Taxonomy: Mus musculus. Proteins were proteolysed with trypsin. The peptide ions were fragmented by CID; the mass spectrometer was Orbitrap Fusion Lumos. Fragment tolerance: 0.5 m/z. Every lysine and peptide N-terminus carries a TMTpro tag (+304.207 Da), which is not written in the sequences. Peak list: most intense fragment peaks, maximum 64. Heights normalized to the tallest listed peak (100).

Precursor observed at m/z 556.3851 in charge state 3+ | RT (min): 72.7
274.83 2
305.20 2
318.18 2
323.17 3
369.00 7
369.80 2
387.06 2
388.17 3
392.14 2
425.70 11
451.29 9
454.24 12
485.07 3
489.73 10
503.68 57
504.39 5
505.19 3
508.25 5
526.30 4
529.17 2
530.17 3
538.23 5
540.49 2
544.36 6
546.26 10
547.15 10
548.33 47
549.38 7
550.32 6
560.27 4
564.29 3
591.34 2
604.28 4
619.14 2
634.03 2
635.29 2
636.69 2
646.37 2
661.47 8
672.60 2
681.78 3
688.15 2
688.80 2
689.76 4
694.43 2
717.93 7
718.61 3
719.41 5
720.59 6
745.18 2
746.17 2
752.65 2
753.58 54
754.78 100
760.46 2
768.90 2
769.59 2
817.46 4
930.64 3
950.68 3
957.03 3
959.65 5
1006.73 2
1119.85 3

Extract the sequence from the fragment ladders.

The precursor, m/z 556.3851 with charge state 3+, has neutral mass 1666.133 Da.

y series from the C-terminal end, starting value H2O + H+ (19.018):
y1 451.29: +432.27 = K(+304.21)
y2 548.33: +97.04 = P
y3 661.47: +113.14 = L/I
y4 760.46: +98.99 = V
y5 817.46: +57.00 = G
y6 930.64: +113.18 = L/I
From: last y ion; to: whole peptide (MH+); difference: 736.50 = K(+304.21) with the terminal +304.21

This spectrum was matched to KLGVIPK, which has a computed mass of 1666.133 Da. The mass differences alone cannot distinguish L from I.

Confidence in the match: 0.99
Interpreted peaks: b4++ 503.68; y2 548.33; b3++ 454.24; b2++ 425.70; y1 451.29; y3 661.47; y2 iso1 549.38; y5 817.46; b5++ 560.27; b5 1119.85; y6 930.64; y4 760.46